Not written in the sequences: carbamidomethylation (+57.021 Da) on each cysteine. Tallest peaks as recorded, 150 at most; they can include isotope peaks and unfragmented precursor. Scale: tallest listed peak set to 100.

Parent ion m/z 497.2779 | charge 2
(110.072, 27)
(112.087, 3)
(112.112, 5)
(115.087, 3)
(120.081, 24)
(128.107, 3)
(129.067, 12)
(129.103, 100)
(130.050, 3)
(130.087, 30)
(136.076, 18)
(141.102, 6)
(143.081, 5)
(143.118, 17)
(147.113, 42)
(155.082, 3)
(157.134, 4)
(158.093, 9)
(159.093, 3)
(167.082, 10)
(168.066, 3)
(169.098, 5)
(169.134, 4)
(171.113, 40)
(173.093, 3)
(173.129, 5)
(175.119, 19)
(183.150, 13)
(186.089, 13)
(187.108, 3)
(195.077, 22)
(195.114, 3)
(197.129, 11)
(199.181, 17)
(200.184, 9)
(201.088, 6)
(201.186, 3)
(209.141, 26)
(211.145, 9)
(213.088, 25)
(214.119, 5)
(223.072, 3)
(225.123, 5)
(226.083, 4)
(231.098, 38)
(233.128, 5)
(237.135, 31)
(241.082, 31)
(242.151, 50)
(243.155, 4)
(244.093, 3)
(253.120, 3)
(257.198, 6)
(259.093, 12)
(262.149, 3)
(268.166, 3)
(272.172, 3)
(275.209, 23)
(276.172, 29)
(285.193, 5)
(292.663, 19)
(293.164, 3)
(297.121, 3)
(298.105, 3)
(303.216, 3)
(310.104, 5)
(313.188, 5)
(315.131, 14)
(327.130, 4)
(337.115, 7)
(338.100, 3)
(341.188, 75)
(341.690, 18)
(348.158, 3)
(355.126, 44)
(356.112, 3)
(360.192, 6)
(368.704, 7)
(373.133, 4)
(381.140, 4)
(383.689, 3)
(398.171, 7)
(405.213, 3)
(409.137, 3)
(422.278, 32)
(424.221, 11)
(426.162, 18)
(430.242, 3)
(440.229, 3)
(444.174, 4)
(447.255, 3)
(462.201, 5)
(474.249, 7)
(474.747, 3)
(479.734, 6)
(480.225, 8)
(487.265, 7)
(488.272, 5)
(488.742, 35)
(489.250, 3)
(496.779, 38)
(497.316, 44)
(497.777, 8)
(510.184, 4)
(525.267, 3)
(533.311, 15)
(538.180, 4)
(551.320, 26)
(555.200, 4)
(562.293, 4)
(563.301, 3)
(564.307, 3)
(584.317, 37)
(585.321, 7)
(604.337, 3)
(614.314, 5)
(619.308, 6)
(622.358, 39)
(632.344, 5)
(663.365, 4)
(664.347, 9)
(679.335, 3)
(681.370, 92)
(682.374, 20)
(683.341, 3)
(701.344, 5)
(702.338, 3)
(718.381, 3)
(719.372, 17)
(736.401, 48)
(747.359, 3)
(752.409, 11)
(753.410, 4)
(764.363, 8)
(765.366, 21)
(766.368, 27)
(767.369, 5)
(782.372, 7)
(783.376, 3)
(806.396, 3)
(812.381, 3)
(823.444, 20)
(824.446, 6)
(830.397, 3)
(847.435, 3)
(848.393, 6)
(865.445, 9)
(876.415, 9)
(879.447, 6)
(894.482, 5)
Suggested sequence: VAAAPPGPASR 99%
Modifications: none; Calculated monoisotopic mass: 992.5403 Da; Precursor error: +0.9 ppm; Bonds covered: 9 of 10; Precursor neutral mass: 992.541 Da; Residues the ladder does not order: P8-A9
What each peak is: y7 (681.370), y7 2+ (341.188), b3 (242.151), b2 (171.113), y6 (584.317), y7 iso1 (682.374), y9 (823.444), y6 2+ (292.663), y1 (175.119), y7 2+ iso1 (341.690), a2 (143.118), y8 (752.409), y1-NH3 (158.093), y7-NH3 (664.347), y6 iso1 (585.321), y5 (487.265), y9 iso1 (824.446), y10 (894.482), b4 (313.188), a4 (285.193), int. AAA (214.119), y8 iso1 (753.410), y7-H2O (663.365), b3 iso1 (243.155), y6 2+ iso1 (293.164), imm. R-NH3 (112.087), y2 (262.149), y4 (430.242)

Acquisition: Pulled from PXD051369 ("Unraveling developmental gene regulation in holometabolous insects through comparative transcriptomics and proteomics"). Origin (species): Bombyx mori. Sample details: material: whole animal; time: pupa, day 3 post-pupation; stage: pupa. The digestion used trypsin. MS2 spectra: HCD, acquired on Orbitrap Exploris 480.